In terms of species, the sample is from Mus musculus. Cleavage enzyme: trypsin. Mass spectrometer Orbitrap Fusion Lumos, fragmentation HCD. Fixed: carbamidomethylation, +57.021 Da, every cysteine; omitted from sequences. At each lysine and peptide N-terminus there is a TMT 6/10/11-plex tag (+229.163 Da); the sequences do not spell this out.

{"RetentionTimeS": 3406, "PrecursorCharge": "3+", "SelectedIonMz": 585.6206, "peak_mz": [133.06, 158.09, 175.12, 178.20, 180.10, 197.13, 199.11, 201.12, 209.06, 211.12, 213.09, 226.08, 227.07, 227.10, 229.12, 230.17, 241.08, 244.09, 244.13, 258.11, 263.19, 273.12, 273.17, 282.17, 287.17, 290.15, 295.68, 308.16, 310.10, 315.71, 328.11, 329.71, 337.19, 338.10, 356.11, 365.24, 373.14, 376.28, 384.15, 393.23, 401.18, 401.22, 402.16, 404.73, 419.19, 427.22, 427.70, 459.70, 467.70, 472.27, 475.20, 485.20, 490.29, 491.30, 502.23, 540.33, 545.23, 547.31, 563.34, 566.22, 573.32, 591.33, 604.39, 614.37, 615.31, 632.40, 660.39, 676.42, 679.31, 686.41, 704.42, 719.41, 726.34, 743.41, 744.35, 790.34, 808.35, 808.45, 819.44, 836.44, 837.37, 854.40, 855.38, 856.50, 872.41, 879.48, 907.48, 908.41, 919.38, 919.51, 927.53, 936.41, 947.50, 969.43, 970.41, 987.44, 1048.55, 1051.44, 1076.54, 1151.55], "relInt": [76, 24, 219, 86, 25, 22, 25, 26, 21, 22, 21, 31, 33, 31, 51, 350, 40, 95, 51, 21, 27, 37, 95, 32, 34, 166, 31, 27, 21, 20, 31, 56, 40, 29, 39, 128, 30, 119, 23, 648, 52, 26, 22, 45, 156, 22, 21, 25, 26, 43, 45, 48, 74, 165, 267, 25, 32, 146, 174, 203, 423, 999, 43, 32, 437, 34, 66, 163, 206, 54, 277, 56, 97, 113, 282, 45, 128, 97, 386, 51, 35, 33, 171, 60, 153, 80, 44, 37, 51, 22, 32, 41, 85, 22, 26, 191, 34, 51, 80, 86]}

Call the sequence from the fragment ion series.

With m/z 585.6206 and charge 3+, the precursor has a neutral mass of 1753.840 Da.

We read the y series from the C-terminus, starting from water plus a proton (19.018):
y1 175.12: +156.10 = R
y2 290.15: +115.03 = D
y3 419.19: +129.04 = E
y4 566.22: +147.03 = M(+15.99)
y5 679.31: +113.09 = L/I
y6 808.35: +129.04 = E
y7 936.41: +128.06 = Q
y8 1051.44: +115.03 = D
Intact peptide (MH+) less the final y ion: 703.41 = a gap that this step does not resolve

In the b series, reading runs from the N-terminus and begins at a proton (1.007):
b1 393.23: +392.22 = Y with the terminal +229.16
b2 490.29: +97.06 = P
b3 591.33: +101.04 = T
b4 704.42: +113.09 = L/I
b5 819.44: +115.02 = D
b6 947.50: +128.06 = Q
b7 1076.54: +129.04 = E

The peptide YPTIDQELM(ox)EDR is the match, with a theoretical mass of 1753.840 Da. The ladders do not distinguish L from I.

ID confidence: 99%
Fragment ions:
- y1-NH3+, 158.09
- y1+, 175.12
- internal PT, 199.11
- internal ID-CO, 201.12
- internal ID, 229.12
- whole tag, 230.17
- internal DQ, 244.09
- internal QE, 258.11
- y2-NH3+, 273.12
- y2+, 290.15
- a1+, 365.24
- internal DQE, 373.14
- b1+, 393.23
- y3-H2O+, 401.18
- y3-NH3+, 402.16
- y3+, 419.19
- internal PTID, 427.22
- y7-H2O++, 459.70
- b2+, 490.29
- y4-CH4SO+, 502.23
- a3+, 563.34
- y4+, 566.22
- b3-H2O+, 573.32
- b3+, 591.33
- y5-CH4SO+, 615.31
- a4+, 676.42
- y5+, 679.31
- b4-H2O+, 686.41
- b4+, 704.42
- y6-CH4SO+, 744.35
- y6-H2O+, 790.34
- y6+, 808.35
- b5+, 819.44
- y7-CH4SO+, 872.41
- y7-NH3+, 919.38
- a6+, 919.51
- y7+, 936.41
- b6+, 947.50
- y8-CH4SO+, 987.44
- a7+, 1048.55
- y8+, 1051.44
- b7+, 1076.54